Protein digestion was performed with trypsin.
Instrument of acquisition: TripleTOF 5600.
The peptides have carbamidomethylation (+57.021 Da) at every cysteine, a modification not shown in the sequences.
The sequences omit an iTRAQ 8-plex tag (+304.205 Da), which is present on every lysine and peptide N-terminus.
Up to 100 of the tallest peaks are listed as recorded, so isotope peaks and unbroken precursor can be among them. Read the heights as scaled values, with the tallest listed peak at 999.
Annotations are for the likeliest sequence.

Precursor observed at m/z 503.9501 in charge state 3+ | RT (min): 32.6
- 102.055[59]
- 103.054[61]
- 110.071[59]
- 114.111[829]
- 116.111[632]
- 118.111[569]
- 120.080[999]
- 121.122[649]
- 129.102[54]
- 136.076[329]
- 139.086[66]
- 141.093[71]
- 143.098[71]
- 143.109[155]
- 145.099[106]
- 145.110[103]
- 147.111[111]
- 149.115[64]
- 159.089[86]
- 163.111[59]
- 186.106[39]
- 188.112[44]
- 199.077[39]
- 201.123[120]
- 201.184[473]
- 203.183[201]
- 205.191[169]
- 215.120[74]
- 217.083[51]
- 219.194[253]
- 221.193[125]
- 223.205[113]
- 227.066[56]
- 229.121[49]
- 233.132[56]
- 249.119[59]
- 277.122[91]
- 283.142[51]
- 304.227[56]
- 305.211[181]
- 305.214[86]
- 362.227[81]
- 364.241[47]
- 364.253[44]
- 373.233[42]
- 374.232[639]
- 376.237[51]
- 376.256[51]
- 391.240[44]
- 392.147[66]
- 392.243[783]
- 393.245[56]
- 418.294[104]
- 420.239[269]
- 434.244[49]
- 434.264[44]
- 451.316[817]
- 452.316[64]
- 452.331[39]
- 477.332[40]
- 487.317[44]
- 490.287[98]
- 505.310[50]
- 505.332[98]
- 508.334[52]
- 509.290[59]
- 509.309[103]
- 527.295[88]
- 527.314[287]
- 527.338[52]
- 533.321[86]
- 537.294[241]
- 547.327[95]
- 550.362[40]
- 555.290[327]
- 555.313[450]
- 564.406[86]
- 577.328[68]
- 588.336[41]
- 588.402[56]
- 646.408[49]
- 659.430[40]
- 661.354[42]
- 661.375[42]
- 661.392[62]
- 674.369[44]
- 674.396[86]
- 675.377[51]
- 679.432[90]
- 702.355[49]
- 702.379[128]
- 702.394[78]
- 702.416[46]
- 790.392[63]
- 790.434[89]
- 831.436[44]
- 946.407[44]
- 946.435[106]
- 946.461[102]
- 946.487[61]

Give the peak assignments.
451.316 y1, 564.406 y2, 679.432 y3, 392.243 b1, 555.313 b2, 702.379 b3, 831.436 b4, 946.435 b5, 537.294 b2-H2O, 364.253 a1, 527.314 a2, 674.369 a3, 392.147 internal-FED, 102.055 imm(E), 136.076 imm(Y), 305.214 intact tag, 114.111 tag reporter, 116.111 tag reporter, 118.111 tag reporter, 121.122 tag reporter, 393.245 b1 iso1, 452.316 y1 iso1

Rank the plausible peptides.
1. SYFEDLK - 0.99

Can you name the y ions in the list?
y1, y2 and y3.

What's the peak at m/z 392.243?
It is b1 at m/z 392.243: the first residue (S), charge 1+.

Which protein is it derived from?
Phosphoglucomutase 2 (PGM2, A0ABI7YVM4), residues 228 to 234.

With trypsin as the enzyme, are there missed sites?
Count: 0.